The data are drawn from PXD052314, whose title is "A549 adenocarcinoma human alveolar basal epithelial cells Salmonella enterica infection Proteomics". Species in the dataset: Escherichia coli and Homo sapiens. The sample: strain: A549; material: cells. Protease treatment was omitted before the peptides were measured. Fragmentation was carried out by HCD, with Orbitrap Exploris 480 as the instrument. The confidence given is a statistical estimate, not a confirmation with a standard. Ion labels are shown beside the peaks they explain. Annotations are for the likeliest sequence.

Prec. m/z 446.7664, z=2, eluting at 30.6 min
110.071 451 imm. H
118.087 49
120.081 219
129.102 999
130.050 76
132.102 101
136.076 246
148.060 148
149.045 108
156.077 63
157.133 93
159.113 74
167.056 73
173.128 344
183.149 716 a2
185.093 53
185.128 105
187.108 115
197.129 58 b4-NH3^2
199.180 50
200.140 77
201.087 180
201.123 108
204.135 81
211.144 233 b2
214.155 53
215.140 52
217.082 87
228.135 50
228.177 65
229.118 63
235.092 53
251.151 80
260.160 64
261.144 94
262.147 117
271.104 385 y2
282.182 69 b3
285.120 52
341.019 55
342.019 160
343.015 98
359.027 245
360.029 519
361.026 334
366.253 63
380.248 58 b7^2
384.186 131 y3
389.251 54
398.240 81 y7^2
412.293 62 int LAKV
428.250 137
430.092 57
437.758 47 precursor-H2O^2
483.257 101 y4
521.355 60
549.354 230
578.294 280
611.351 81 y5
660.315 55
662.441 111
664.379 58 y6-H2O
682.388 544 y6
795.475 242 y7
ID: PLAKVIHD 99%
Modifications: none
Calculated mass: 891.5178 Da
Mass error: +0.5 ppm
Backbone bonds with an ion: 7 of 7
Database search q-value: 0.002
Protein match: Glyceraldehyde-3-phosphate dehydrogenase (GAPDH, P04406)
Taxon: Homo sapiens
Neutral mass: 891.518 Da
Stretches of unproven order: none